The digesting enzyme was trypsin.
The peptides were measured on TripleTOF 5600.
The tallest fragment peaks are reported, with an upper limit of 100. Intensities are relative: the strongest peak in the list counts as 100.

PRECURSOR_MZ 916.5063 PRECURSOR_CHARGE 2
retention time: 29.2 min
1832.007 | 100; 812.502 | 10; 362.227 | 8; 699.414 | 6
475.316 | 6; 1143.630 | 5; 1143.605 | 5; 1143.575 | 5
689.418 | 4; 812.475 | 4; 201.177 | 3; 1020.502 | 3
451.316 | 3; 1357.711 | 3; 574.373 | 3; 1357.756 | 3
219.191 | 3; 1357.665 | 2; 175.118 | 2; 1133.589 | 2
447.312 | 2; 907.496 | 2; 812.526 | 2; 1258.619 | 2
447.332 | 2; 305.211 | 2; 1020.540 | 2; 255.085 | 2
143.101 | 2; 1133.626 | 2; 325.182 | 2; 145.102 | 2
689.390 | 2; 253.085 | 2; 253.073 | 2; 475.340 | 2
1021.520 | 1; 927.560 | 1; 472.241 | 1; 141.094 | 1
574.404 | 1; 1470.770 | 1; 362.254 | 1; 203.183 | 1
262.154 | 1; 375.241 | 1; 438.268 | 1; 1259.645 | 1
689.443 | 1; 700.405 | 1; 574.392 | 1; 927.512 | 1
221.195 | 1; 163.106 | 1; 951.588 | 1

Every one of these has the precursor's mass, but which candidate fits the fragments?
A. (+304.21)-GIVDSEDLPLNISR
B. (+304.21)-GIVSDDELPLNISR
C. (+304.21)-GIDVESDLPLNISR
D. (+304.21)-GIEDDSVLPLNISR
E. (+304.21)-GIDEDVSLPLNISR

Candidate A: (+304.21)-GIVDSEDLPLNISR.

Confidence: 99%
Assignments: 175.118 (y(1)) | 262.154 (y(2)) | 305.211 (whole tag) | 362.227 (b(1)) | 375.241 (y(3)) | 438.268 (int LPLN) | 475.316 (b(2)) | 574.392 (b(3)) | 689.418 (b(4)) | 699.414 (y(6)) | 812.502 (y(7)) | 907.496 (precursor-H2O++) | 927.512 (y(8)) | 1020.502 (b(7)) | 1133.589 (b(8)) | 1143.605 (y(10)) | 1258.619 (y(11)) | 1357.711 (y(12)) | 1470.770 (y(13)) | 1832.007 (precursor)